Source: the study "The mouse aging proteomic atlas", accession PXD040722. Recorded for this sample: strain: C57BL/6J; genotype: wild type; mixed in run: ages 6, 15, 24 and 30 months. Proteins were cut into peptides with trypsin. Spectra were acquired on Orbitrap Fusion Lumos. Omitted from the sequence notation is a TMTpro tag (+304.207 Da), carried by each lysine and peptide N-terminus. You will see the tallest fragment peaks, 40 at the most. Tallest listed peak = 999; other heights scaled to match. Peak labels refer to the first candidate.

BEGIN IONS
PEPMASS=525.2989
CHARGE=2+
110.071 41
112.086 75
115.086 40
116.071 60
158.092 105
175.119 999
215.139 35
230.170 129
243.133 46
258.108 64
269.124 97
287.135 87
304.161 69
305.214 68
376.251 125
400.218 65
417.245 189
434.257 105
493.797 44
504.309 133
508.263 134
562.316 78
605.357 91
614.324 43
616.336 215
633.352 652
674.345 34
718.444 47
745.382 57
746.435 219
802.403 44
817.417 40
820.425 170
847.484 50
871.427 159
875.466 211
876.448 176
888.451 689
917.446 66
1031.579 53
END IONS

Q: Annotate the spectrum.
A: 175.119 [y(1) +R]; 304.161 [y(2) +E]; 417.245 [y(3) +L]; 616.336 [y(6) +AGA]; 434.257 [b(1) +E]; 562.316 [b(3) +AG]; 633.352 [b(4) +A]; 746.435 [b(5) +L]; 158.092 [y(1)-NH3]; 287.135 [y(2)-NH3]; 400.218 [y(3)-NH3]; 605.357 [a(4)]; 718.444 [a(5)]; 215.139 [int. LE-CO]; 243.133 [int. LE]; 112.086 [imm R-NH3]; 305.214 [tag ion]

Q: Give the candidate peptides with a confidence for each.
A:
1. EAGALER 90%

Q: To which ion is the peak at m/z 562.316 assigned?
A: The peak at m/z 562.316 comes from b(3), that is, the first 3 residues (EAG), charge 1+.

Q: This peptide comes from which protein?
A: Plexin-B2 (Plxnb2, B2RXS4), residues 1035 to 1041 (shared; other genes: 2).

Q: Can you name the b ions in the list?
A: b1, b3, b4 and b5.